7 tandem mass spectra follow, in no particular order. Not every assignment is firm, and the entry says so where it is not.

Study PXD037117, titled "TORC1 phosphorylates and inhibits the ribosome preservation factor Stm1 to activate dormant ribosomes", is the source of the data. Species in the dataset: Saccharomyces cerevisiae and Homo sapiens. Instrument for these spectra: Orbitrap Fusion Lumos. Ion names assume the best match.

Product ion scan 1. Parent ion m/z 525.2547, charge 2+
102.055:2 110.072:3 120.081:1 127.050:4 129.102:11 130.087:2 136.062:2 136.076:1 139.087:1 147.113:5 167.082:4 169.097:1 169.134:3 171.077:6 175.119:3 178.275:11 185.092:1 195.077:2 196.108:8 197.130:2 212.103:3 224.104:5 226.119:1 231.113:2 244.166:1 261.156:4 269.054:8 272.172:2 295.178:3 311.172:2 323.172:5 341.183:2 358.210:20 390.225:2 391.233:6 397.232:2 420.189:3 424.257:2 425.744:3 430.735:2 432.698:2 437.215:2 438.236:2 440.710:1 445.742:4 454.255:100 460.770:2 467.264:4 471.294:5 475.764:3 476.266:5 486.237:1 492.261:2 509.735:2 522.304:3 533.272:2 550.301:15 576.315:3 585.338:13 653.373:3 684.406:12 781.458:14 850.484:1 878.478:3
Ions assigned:
147.113  y1 +K
261.156  y2 +N
358.210  y3 +P
471.294  y4 +L
585.338  y5 +N
684.406  y6 +V
781.458  y7 +P
391.233  y7++
269.054  b2 +TS[Phospho]
129.102  y1-H2O
130.087  y1-NH3
341.183  y3-NH3
850.484  y8-H3PO4
425.744  y8-H3PO4++
171.077  b2-H3PO4
476.266  p-H3PO4++
169.134  internal-PV-CO
197.130  internal-PV
212.103  internal-PN
311.172  internal-PVN
424.257  internal-PVNL
Likeliest peptide: TS[Phospho]PVNLPNK
Match probability: 98%
Chemical formula: C42H73N12O17P

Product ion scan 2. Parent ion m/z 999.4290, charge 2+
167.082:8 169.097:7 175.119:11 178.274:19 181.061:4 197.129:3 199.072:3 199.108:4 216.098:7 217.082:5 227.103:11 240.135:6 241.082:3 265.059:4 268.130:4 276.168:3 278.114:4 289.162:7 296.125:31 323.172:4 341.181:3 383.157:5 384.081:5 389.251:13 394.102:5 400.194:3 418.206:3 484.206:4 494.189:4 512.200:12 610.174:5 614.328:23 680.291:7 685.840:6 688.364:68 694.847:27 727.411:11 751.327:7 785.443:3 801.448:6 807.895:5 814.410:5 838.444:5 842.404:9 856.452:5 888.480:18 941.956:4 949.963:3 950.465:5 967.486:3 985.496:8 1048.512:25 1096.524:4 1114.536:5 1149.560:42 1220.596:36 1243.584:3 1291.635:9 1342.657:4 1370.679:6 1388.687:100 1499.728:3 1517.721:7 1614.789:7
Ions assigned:
175.119  y1 +R
276.168  y2 +T
389.251  y3 +L
688.364  y6 +PSD
801.448  y7 +L
888.480  y8 +S
1048.512  y9 +C[Carbamidomethyl]
1149.560  y10 +T
1220.596  y11 +A
1291.635  y12 +A
1388.687  y13 +P
694.847  y13++
1517.721  y14 +E
1614.789  y15 +P
807.895  y15++
217.082  b2 +SE
384.081  b3 +S[Phospho]
610.174  b5 +PE
1370.679  y13-H2O
685.840  y13-H2O++
1499.728  y14-H2O
842.404  y16-H3PO4++
199.072  b2-H2O
383.157  b4-H3PO4
512.200  b5-H3PO4
680.291  b7-H3PO4
751.327  b8-H3PO4
169.097  internal-PA
199.108  internal-PE-CO
227.103  internal-PE
240.135  internal-PAA
265.059  internal-S[Phospho]P
341.181  internal-PAAT
394.102  internal-ES[Phospho]P
Likeliest peptide: SES[Phospho]PEPAATC[Carbamidomethyl]SLPSDLTR
Match probability: 98%
Chemical formula: C78H129N22O35PS

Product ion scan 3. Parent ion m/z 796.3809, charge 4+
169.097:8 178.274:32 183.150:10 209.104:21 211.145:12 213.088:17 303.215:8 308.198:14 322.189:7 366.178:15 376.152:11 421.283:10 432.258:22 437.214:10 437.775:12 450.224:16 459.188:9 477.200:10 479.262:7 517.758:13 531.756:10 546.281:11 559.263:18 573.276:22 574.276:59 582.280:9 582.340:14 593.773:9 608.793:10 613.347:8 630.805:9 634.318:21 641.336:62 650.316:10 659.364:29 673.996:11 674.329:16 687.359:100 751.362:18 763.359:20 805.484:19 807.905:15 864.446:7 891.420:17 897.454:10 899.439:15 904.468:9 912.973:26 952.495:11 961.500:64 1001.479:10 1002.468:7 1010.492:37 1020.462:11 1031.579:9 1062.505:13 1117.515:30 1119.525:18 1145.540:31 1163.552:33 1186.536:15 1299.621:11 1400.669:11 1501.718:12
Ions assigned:
303.215  y2 +RK
432.258  y3 +E
634.318  y5 +SD
763.359  y6 +E
891.420  y7 +Q
1020.462  y8 +E
1117.515  y9 +P
559.263  y9++
1010.492  y17++
673.996  y17+++
209.104  b2 +AH
322.189  b3 +L
437.214  b4 +D
574.276  b5 +H
687.359  b6 +I
899.439  b8 +PD
450.224  b8++
1062.505  b9 +Y
531.756  b9++
1163.552  b10 +T
582.280  b10++
630.805  b11++ +P
1186.536  y10-H3PO4
593.773  y10-H3PO4++
1299.621  y11-H3PO4
650.316  y11-H3PO4++
1400.669  y12-H3PO4
1501.718  y13-H3PO4
751.362  y13-H3PO4++
807.905  y14-H3PO4++
864.446  y15-H3PO4++
912.973  y16-H3PO4++
961.500  y17-H3PO4++
1001.479  y17-H2O++
1145.540  b10-H2O
573.276  b10-H2O++
546.281  a5
659.364  a6
183.150  internal-IP-CO
211.145  internal-IP
213.088  internal-PD
308.198  internal-PPL
366.178  internal-HLD
376.152  internal-PDY
421.283  internal-PPLL
477.200  internal-PDYT
479.262  internal-LDHI
674.329  y17+++ iso1
Likeliest peptide: AHLDHIPDYTPPLLTTIS[Phospho]PEQESDERK
Match probability: 99%
Chemical formula: C136H213N36O50P

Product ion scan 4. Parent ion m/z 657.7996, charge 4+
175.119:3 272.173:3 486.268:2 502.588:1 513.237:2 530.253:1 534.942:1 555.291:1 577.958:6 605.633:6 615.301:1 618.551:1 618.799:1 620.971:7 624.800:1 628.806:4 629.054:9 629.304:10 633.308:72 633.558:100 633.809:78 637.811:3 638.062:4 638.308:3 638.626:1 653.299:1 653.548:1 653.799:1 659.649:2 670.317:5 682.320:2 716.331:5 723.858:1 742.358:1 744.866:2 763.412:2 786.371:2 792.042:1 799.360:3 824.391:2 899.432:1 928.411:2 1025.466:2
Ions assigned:
175.119  y1 +R
530.253  y4 +SHM
716.331  y5 +W
928.411  y7 +PD
1025.466  y8 +P
513.237  y8++
723.858  y12++
534.942  y13+++ +R
577.958  y14+++ +E
620.971  y15+++ +E
486.268  b4
555.291  b5-H3PO4
670.317  b6-H3PO4
799.360  b7-H3PO4
633.308  p-H3PO4++++
653.299  p-H2O++++
653.548  p-NH3++++
633.558  p-H3PO4++++ iso1
633.809  p-H3PO4++++ iso2
653.799  p-NH3++++ iso1
Likeliest peptide: RTLDS[Phospho]DEERPRPAPPDWSHMR
Match probability: 95%
Chemical formula: C107H167N36O38PS

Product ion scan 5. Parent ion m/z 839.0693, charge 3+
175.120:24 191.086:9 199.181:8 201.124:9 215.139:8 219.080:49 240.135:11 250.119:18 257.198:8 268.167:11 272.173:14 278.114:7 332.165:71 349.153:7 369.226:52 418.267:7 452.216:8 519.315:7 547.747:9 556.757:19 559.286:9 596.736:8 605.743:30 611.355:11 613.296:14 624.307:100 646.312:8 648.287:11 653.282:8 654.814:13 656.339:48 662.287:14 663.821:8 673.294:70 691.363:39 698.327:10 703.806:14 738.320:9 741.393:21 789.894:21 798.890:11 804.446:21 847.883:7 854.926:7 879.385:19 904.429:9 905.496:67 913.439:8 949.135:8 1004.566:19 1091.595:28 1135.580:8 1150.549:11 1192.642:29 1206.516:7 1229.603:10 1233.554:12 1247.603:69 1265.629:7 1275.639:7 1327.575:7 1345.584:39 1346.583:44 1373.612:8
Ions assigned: no assignments
Likeliest peptide: unassigned

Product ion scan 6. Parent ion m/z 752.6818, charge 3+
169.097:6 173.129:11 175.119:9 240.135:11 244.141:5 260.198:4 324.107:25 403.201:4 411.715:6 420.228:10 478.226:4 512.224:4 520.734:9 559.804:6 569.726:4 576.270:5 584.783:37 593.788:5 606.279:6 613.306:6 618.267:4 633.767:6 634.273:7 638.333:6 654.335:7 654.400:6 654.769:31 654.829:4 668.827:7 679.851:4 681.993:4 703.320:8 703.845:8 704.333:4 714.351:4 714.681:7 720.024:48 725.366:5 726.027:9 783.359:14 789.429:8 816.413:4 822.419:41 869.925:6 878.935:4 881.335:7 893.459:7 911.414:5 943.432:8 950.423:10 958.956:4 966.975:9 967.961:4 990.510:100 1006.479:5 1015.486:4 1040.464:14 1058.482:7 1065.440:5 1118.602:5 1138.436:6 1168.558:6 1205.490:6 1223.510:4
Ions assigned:
260.198  y2 +LK
420.228  y3 +C[Carbamidomethyl]
638.333  y5 +FA
725.366  y6 +S
822.419  y7 +P
411.715  y7++
893.459  y8 +A
990.510  y9 +P
1118.602  y10 +K
559.804  y10++
966.975  y17++
324.107  b2 +RS[Phospho]
606.279  b5 +PGK
881.335  b7 +C[Carbamidomethyl]D
1138.436  b9 +QE
569.726  b9++
633.767  b10++ +K
403.201  y3-NH3
783.359  b7-H3PO4
911.414  b8-H3PO4
1040.464  b9-H3PO4
520.734  b9-H3PO4++
1168.558  b10-H3PO4
584.783  b10-H3PO4++
668.827  b12-H3PO4++
869.925  b16-H3PO4++
1006.479  b18-H3PO4++
720.024  p-H3PO4+++
169.097  internal-PA
634.273  b10++ iso1
Likeliest peptide: RS[Phospho]PGKC[Carbamidomethyl]DQEKPAPSFAC[Carbamidomethyl]LK
Match probability: 99%
Chemical formula: C92H151N28O32PS2

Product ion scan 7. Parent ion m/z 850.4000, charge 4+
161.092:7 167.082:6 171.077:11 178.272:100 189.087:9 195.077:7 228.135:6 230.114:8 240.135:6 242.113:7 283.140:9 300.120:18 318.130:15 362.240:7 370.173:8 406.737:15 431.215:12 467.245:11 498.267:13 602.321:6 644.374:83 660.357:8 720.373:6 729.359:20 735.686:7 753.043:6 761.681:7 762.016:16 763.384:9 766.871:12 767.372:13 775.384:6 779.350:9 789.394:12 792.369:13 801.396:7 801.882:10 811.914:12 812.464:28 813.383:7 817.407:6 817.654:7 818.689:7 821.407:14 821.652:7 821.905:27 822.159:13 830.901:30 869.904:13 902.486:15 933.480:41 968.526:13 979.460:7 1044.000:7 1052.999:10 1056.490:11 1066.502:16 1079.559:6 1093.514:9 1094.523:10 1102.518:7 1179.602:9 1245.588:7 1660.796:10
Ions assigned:
362.240  y3 +SKK
644.374  y6 +PGQ
812.464  y8 +PA
406.737  y8++
979.460  y9 +S[Phospho]
1066.502  y10 +S
869.904  y17++
189.087  b2 +ST
318.130  b3 +E
431.215  b4 +L
660.357  b6 +KT
789.394  b7 +E
902.486  b8 +I
766.871  b13++
1660.796  b14 +Q
830.901  b14++
735.686  b20+++
968.526  y10-H3PO4
171.077  b2-H2O
300.120  b3-H2O
1094.523  b20-NH3++
161.092  a2
230.114  internal-TQ
283.140  internal-PGQ
370.173  internal-PGQS
498.267  internal-PGQSK
767.372  b13++ iso1
Likeliest peptide: STELKTEIKEEEDQPSTSATQSS[Phospho]PAPGQSKK
Match probability: 95%
Chemical formula: C137H229N38O60P